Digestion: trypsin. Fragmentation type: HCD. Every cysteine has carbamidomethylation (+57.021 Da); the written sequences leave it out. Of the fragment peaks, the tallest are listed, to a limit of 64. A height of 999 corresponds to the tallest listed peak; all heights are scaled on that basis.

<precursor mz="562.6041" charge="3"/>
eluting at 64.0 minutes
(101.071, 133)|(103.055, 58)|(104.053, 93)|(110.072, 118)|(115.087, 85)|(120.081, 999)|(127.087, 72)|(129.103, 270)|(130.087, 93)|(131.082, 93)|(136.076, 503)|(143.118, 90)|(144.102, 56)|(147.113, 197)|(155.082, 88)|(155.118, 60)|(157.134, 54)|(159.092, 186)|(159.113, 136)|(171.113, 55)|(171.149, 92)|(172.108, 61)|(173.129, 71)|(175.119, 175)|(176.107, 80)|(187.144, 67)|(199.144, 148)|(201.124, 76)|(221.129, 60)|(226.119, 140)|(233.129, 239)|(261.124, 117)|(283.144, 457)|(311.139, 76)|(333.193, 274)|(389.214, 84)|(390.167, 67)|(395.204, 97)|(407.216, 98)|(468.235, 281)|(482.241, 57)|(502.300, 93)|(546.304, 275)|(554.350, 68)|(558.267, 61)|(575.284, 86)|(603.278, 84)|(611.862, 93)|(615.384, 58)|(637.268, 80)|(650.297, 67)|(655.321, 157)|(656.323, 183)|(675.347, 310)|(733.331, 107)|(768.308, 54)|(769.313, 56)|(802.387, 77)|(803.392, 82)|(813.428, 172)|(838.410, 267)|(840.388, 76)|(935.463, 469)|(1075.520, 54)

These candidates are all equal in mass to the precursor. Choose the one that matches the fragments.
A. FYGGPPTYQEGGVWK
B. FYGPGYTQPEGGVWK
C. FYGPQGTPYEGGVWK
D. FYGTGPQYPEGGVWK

The answer is C.

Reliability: 99%
Peak assignments:
imm. Q	101.07
imm. F	120.08
int GP-CO	127.09
y1-H2O	129.10
y1-NH3	130.09
imm. Y	136.08
y1	147.11
int GP	155.08
imm. W	159.09
int PQ	226.12
int PY-CO	233.13
int PY	261.12
a2	283.14
b2	311.14
y2	333.19
int PYE	390.17
y8++	468.24
y5	546.30
int PYEGGV	603.28
b6	650.30
y6	675.35
b7-H2O	733.33
y7	838.41
y8	935.46
y10-H2O	1075.52